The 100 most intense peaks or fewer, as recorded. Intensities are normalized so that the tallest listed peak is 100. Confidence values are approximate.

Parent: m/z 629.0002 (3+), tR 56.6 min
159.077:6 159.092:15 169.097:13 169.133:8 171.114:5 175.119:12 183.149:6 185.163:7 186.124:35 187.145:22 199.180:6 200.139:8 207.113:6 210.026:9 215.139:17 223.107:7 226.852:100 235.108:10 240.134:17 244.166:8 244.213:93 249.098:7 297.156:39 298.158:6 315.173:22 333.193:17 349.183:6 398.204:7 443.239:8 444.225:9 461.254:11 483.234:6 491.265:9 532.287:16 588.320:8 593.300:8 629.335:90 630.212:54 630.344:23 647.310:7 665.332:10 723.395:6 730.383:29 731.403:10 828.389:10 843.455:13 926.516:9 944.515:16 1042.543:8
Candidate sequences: {"GKYAASSYLTLTPAQWK": "almost certain"}
PTMs: none
Monoisotopic mass: 1883.9781 Da
Share of listed intensity explained: 36%
Cleavages seen: 12 of 16
From protein: Immmunoglobulin lambda light chain variable region (IGL, A0A0A1E6L5)
Cleavage: one end was not made by the enzyme
Annotation:
* 159.092 = imm W
* 169.097 = b2-NH3
* 186.124 = b2
* 297.156 = internal PAQ
* 298.158 = internal PAQ M+1
* 315.173 = y5++
* 333.193 = y2
* 349.183 = b3
* 398.204 = internal TPAQ
* 443.239 = y3-H2O
* 444.225 = y3-NH3
* 461.254 = y3
* 483.234 = internal PAQW
* 491.265 = b5
* 532.287 = y4
* 647.310 = b7-H2O
* 665.332 = b7
* 730.383 = y6
* 828.389 = b8
* 843.455 = y7
* 926.516 = y8-H2O
* 944.515 = y8

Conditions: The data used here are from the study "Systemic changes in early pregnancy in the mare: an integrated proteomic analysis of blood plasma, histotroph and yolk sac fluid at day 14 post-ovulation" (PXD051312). Sample organism: Equus caballus. The sample: health: non-pregnant; time: day 14 post-ovulation. Enzyme: trypsin. The peptide ions were fragmented by HCD.